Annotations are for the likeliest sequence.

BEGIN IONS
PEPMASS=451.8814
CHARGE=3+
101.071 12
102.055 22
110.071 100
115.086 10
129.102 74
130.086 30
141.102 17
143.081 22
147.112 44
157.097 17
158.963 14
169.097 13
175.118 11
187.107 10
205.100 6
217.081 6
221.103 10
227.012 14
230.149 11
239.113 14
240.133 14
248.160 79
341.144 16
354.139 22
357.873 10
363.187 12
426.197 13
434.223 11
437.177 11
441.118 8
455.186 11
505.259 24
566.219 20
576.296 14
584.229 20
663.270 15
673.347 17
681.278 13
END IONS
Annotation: 147.112: y1 +K | 248.160: y2 +T | 363.187: y3 +D | 434.223: y4 +A | 505.259: y5 +A | 576.296: y6 +A | 673.347: y7 +P | 217.081: b2 +SE | 354.139: b3 +H | 455.186: b4 +T | 584.229: b5 +E | 681.278: b6 +P | 341.144: b6(2+) | 129.102: y1-18 | 130.086: y1-17 | 230.149: y2-18 | 437.177: b4-18 | 566.219: b5-18 | 663.270: b6-18 | 115.086: internal AA-28 | 141.102: internal PA-28 | 143.081: internal AA | 169.097: internal PA | 221.103: internal HT-18 | 239.113: internal HT | 240.133: internal PAA | 426.197: internal PAAAD | 102.055: imm. E | 110.071: imm. H
Possible peptides:
1. SEHTEPPAAADTK - firm, 99%
PTMs: none
Bond coverage: 11 of 12
Precursor neutral mass: 1352.622 Da
Order taken from the database: S1-E2

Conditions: In terms of species, the sample is from Rattus norvegicus. Digestion enzyme: trypsin.